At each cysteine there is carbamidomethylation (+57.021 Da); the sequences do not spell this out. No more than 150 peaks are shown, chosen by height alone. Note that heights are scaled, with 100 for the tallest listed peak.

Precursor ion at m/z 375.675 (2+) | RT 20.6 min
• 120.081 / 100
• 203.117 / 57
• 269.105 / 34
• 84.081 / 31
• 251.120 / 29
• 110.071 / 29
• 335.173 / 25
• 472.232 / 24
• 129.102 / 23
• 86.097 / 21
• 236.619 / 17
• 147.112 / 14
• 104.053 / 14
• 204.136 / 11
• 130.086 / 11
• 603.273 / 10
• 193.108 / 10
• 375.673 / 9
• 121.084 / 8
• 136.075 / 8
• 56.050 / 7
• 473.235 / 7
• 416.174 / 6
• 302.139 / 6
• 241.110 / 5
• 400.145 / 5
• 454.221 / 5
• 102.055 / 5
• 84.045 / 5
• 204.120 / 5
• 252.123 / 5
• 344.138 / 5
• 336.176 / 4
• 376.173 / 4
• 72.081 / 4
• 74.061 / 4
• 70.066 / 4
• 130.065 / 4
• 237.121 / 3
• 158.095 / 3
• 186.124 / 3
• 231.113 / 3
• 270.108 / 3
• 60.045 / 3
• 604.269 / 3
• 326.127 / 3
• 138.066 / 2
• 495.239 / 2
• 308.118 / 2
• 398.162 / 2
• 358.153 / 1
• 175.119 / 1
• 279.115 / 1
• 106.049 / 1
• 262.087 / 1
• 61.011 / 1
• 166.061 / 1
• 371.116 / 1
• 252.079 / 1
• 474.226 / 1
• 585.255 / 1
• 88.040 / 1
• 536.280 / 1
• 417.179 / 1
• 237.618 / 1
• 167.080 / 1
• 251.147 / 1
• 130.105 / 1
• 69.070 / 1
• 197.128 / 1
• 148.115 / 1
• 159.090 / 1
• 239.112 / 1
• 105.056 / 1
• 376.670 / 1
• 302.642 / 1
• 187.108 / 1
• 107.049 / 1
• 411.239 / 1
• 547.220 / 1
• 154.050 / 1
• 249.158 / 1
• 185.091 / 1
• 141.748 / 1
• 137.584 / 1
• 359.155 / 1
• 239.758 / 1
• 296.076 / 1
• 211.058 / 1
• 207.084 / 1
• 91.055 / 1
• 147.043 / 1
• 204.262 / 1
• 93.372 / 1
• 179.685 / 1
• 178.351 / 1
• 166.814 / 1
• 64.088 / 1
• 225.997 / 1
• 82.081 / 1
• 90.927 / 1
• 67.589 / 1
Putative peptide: FMHMGK - 98%
Modifications: none
Source protein: Transcription initiation factor TFIID subunit 6 (TAF6, P49848)
Protein positions: 57-62
Species: Homo sapiens
Marked peaks: 147.112 [y1+] | 204.136 [y2+] | 335.173 [y3+] | 472.232 [y4+] | 236.619 [y4++] | 603.273 [y5+] | 302.139 [y5++] | 279.115 [b2+] | 416.174 [b3+] | 547.220 [b4+] | 129.102 [y1-H2O+] | 130.086 [y1-NH3+] | 186.124 [y2-H2O+] | 187.108 [y2-NH3+] | 454.221 [y4-H2O+] | 398.162 [b3-H2O+] | 251.120 [a2+] | 375.673 [precursor++] | 241.110 [int(MH-CO)] | 269.105 [int(MH)] | 326.127 [int(HMG)] | 400.145 [int(MHM)] | 84.081 [immonium K-NH3] | 104.053 [immonium M] | 110.071 [immonium H] | 120.081 [immonium F] | 105.056 [immonium M iso1] | 121.084 [immonium F iso1] | 130.105 [y1-H2O+ iso1] | 148.115 [y1+ iso1] | 237.121 [y4++ iso1] | 252.123 [a2+ iso1] | 270.108 [int(MH) iso1] | 302.642 [y5++ iso1] | 336.176 [y3+ iso1] | 376.173 [precursor++ iso1] | 417.179 [b3+ iso1] | 473.235 [y4+ iso1]

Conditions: Source species: Homo sapiens. The sample: strain: K562; treatment: none (nuclear proteome); extract: nuclear extract, FASP digest; method: label-free, SAX fractionation; fraction: SAX pH 8. Digested with trypsin. Fragmentation mode: HCD.